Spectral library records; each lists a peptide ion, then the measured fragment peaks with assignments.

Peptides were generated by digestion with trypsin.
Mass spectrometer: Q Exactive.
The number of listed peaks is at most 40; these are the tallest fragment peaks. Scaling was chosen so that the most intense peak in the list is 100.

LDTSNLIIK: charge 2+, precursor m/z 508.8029
120.081	74	?
129.102	100	y1-H2O
130.065	16	?
130.086	25	y1-NH3
136.076	23	?
147.113	40	y1
157.134	28	?
159.092	13	?
169.133	14	?
173.129	15	?
175.119	19	?
183.113	66	?
185.092	18	?
197.128	13	?
199.180	15	?
201.123	76	a2
202.082	14	?
203.103	24	?
213.087	21	?
215.139	17	?
217.117	12	?
228.134	14	?
229.118	59	b2
260.197	38	y2
303.130	29	int TSN
315.166	29	int SNL
373.281	21	y3
388.218	19	?
416.214	44	int TSNL
428.251	15	int SNLI
491.810	40	?
500.817	13	?
513.226	20	b5-H2O
529.300	15	?
531.240	37	b5
626.314	16	b6-H2O
687.443	18	y6
723.490	16	?
788.489	25	y7
903.513	22	y8
Match confidence: 0.99

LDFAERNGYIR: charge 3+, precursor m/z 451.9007
120.081	100	imm. F
129.102	61	?
130.087	22	?
136.076	29	imm. Y
143.118	9	?
147.113	16	?
157.133	13	?
158.092	10	y1-NH3
159.113	16	?
173.092	9	?
173.128	12	?
175.120	61	y1
183.113	35	?
187.107	9	?
187.144	14	?
191.118	13	int FA-CO
201.123	45	a2
215.139	9	?
218.150	8	?
219.113	8	int FA
229.118	25	b2
235.107	32	int DF-CO
245.074	9	?
263.103	15	int DF
389.719	16	y6^2
489.760	26	y8^2
490.252	13	?
508.289	10	y4
536.272	8	?
563.293	77	y9^2
605.317	13	?
620.807	39	y10^2
622.330	18	y5
718.409	8	?
761.406	9	y6-NH3
789.427	9	?
838.378	11	?
890.452	15	y7-NH3
923.475	8	?
961.483	15	y8-NH3
Match confidence: 0.99

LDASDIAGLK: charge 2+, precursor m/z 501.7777
120.081	35	?
129.102	100	y1-H2O
130.086	16	y1-NH3
133.061	24	?
136.076	28	?
141.102	9	?
143.118	14	?
147.113	31	y1
157.134	17	?
159.077	13	int AS
159.092	10	?
169.133	10	?
173.128	32	?
175.119	14	?
183.113	49	?
183.149	12	?
187.072	12	int DA
187.144	25	?
197.128	9	?
199.108	9	?
200.139	15	?
201.123	69	a2
212.104	12	?
214.119	10	?
215.139	14	?
223.108	16	?
229.118	66	b2
244.166	21	?
260.197	15	y2
272.160	16	a3
274.103	12	int DAS
300.155	9	b3
317.218	33	y3
388.255	35	y4
491.819	19	?
518.776	10	?
616.369	13	y6
703.397	21	y7
774.435	37	y8
889.463	28	y9
Match confidence: 0.99

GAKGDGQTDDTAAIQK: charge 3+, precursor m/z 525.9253
129.065	25	b2
129.102	100	y1-H2O
130.086	24	y1-NH3
140.443	14	?
145.096	16	?
147.113	32	y1
169.772	12	?
217.082	38	int TD
229.154	15	?
257.161	34	b3
258.145	33	y2-NH3
274.114	18	?
275.171	30	y2
307.585	16	?
459.289	21	y4
486.225	23	b6
503.256	26	?
508.253	29	?
515.377	15	?
530.327	26	y5
559.419	14	?
627.432	17	?
631.383	21	y6
746.413	21	y7
1246.616	19	?
Match confidence: 0.99